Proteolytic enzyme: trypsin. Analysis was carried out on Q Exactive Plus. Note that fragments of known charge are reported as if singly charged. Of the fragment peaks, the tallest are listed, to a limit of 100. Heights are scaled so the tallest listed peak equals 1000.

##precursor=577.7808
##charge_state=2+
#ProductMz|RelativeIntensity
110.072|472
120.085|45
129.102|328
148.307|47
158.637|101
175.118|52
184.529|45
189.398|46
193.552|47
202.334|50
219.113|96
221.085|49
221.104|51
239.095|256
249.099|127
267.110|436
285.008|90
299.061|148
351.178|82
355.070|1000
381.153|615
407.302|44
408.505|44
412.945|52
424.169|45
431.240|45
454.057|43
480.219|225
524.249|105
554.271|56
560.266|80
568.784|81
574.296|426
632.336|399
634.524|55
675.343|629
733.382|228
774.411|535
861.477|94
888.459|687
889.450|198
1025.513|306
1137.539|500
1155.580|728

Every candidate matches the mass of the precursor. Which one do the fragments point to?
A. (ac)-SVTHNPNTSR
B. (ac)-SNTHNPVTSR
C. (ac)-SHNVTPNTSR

Option C: (ac)-SHNVTPNTSR.

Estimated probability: 99%
Matched peaks: [(175.118, "y1"), (574.296, "y5"), (675.343, "y6"), (774.411, "y7"), (888.459, "y8"), (1025.513, "y9"), (267.110, "b2"), (381.153, "b3"), (480.219, "b4"), (249.099, "b2-18"), (351.178, "internal HNV"), (110.072, "imm H")]